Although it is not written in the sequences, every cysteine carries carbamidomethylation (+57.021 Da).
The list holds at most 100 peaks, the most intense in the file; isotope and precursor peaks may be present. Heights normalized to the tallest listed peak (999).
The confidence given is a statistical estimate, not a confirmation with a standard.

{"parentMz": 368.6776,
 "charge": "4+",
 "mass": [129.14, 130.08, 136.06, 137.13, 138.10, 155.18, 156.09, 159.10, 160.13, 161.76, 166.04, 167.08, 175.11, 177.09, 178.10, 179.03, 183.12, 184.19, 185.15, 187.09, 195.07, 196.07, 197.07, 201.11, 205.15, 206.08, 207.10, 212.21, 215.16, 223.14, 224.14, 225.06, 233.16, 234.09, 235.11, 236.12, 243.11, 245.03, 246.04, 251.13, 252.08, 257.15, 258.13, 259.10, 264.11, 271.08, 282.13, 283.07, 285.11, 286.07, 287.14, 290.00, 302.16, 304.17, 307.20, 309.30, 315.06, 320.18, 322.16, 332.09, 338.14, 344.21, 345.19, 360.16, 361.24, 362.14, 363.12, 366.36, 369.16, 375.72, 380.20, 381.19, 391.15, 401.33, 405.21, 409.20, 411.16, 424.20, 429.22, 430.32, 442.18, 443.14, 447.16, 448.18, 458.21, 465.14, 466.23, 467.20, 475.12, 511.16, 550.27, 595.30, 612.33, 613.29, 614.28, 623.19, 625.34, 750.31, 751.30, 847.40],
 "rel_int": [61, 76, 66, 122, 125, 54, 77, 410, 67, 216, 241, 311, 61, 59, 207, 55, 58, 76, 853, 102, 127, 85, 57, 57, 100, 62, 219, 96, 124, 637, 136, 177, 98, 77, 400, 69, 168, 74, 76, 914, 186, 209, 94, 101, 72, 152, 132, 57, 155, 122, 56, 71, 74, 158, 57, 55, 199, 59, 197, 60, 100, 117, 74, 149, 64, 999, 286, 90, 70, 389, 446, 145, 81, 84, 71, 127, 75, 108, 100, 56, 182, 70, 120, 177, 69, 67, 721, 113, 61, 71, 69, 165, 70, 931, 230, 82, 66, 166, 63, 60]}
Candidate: HLEMNPHFGSHR[Label:13C(6)15N(4)] - 0.99
Modified residues: a heavy SILAC label on R12
Formula: C57[13C]6H92N18[15N]4O17S
Calculated monoisotopic mass: 1470.6814 Da
Error: -0.1 ppm
Matched intensity: 52%
Cleavages seen: 10 of 11
Source protein: ATP-dependent RNA helicase A (DHX9, Q08211)
Residues: 669-680
Taxon: Homo sapiens
Measured neutral mass: 1470.681 Da
Fragment assignments: 362.14 = b6++ or b3-H2O+, 613.29 = y5+, 251.13 = b2+, 185.15 = y1+, 466.23 = y4+, 223.14 = a2+, 380.20 = b3+, 375.72 = y6++, 167.08 = y1-H2O+, 614.28 = y5+ 13C, 161.76 = y2++, 322.16 = y2+, 448.18 = y4-H2O+, 750.31 = y6+, 595.30 = y5-H2O+, 304.17 = y2-H2O+, 381.19 = b3+ 13C, 409.20 = y3+, 467.20 = y4+ 13C, 424.20 = y7++, 205.15 = y3++, 233.16 = b2-H2O+, 391.15 = y3-H2O+, 511.16 = b4+, 625.34 = b5+, 751.30 = y6+ 13C, 847.40 = y7+

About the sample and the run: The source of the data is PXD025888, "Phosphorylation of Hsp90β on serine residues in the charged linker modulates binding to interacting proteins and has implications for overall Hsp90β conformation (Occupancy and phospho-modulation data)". Sample species: Homo sapiens. Instrument of acquisition: Orbitrap Fusion. Fragment masses are of low resolution, good to about 0.5 m/z.